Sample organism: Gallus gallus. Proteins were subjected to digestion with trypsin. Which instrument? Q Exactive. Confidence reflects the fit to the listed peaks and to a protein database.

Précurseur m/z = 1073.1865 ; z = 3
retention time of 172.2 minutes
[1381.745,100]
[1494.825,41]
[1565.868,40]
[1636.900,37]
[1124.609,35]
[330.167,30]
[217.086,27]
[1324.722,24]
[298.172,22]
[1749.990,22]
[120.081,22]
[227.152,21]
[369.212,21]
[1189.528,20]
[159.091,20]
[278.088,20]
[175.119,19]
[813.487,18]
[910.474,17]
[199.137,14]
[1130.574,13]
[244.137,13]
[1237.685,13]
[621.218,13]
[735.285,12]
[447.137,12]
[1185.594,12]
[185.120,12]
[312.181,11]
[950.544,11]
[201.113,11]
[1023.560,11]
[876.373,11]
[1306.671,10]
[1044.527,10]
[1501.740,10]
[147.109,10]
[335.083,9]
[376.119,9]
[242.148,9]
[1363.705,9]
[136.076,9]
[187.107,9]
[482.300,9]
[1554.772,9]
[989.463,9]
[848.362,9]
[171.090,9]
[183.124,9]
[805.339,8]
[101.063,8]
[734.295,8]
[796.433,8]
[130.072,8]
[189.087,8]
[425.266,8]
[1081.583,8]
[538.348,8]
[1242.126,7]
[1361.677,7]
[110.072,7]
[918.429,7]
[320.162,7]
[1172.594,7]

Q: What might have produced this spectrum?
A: {"TDIC(mmts)QGALGDC(mmts)WLLAAIGSLTLNEELLHR": "high, 99%"}

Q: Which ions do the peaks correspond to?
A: 110.072: immonium H, 159.091: immonium W, 175.119: y1, 189.087: a2, 217.086: b2, 312.181: y2, 330.167: b3, 335.083: internal C(mmts)QG, 425.266: y3, 538.348: y4, 735.285: b7, 796.433: y6, 848.362: b8, 910.474: y7, 1023.560: y8, 1124.609: y9, 1185.594: y21++, 1237.685: y10, 1324.722: y11, 1361.677: y25-NH3++, 1381.745: y12, 1494.825: y13, 1565.868: y14, 1636.900: y15, 1749.990: y16